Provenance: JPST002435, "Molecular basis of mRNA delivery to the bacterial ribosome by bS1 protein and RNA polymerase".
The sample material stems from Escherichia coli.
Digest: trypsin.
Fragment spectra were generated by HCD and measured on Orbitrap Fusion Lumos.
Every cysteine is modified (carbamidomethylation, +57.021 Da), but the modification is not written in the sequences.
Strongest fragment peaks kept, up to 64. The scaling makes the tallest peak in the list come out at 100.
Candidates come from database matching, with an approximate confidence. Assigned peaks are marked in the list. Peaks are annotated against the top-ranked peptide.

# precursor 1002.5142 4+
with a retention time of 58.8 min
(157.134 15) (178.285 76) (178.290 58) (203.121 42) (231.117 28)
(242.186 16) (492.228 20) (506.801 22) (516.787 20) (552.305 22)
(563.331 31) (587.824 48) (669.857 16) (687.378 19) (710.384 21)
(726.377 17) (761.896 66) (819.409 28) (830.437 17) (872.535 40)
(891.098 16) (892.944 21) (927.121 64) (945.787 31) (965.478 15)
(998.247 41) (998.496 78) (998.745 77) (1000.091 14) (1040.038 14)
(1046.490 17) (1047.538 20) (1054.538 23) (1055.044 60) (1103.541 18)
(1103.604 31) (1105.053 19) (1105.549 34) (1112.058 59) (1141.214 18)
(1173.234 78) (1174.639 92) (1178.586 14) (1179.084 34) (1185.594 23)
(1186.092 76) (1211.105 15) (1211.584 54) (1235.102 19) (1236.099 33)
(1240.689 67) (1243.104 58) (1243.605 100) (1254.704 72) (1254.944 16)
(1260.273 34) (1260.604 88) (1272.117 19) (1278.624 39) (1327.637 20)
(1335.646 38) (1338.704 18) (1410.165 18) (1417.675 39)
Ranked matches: unidentified
Precursor neutral mass: 4006.028 Da